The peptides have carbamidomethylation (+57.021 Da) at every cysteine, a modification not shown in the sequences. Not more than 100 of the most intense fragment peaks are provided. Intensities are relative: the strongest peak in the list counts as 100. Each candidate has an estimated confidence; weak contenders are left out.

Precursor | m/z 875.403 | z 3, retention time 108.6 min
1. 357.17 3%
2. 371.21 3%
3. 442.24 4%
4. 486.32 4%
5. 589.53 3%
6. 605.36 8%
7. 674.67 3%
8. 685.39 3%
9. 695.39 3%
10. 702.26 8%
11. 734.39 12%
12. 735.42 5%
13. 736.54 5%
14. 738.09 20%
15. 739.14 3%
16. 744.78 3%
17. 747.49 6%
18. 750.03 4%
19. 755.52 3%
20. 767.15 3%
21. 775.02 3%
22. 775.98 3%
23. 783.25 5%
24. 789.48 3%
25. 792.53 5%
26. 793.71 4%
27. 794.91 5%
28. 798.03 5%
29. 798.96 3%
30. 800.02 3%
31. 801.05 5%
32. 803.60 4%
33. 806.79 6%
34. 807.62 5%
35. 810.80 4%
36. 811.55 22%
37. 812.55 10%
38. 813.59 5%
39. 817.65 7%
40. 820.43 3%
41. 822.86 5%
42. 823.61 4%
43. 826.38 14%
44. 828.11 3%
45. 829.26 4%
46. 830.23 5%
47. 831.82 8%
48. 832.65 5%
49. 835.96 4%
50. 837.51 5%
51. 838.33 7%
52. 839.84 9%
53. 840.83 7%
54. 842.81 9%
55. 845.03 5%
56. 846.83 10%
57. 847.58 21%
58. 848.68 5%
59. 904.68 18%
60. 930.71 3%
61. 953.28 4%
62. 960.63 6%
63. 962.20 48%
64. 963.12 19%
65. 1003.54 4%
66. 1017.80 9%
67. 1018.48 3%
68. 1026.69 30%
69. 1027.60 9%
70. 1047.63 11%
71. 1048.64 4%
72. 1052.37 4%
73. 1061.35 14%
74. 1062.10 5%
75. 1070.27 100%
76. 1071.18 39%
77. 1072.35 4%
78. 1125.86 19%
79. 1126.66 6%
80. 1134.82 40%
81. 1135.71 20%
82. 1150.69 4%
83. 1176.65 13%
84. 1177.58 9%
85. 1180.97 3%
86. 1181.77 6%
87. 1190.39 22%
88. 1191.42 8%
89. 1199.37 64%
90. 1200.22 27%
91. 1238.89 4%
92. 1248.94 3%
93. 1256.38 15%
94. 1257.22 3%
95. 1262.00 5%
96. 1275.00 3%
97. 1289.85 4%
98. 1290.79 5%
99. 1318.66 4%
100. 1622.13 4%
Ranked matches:
#1 INEESEDDAFANIESILEYAHSK | secure, 99%
PTMs: none
Elemental formula: C113H170N28O44
Matched intensity: 55%
Bonds covered: 19 of 22
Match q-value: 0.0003
Organism: Mesomycoplasma hyopneumoniae
Precursor neutral mass: 2623.187 Da
Peak assignments: 371.21 -> y3, 442.24 -> y4, 605.36 -> y5, 734.39 -> y6, 847.58 -> y7, 960.63 -> y8, 1047.63 -> y9, 1176.65 -> y10, 1289.85 -> y11, 738.09 -> y13++, 811.55 -> y14++, 846.83 -> y15++, 904.68 -> y16++, 962.20 -> y17++, 1026.69 -> y18++, 1070.27 -> y19++, 1134.82 -> y20++, 1199.37 -> y21++, 1256.38 -> y22++, 357.17 -> b3, 486.32 -> b4, 702.26 -> b6, 1003.54 -> b9, 1017.80 -> y18-H2O++, 1125.86 -> y20-H2O++, 1061.35 -> y19-H2O++ or y19-NH3++, 735.42 -> y6 M+1, 848.68 -> y7 M+1, 1048.64 -> y9 M+1, 1177.58 -> y10 M+1

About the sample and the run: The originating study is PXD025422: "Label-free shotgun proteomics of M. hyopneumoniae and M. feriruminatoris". The study covers Mesomycoplasma hyopneumoniae 232 and Mycoplasma feriruminatoris. Sample conditions: strain: 232; material: cells; medium: Hayflick medium without glucose with 0.5% sodium pyruvate; time: 48 h growth. Digest: trypsin. Which instrument and fragmentation? LTQ Orbitrap Velos and CID. Fragment masses are of low resolution, good to about 0.5 m/z.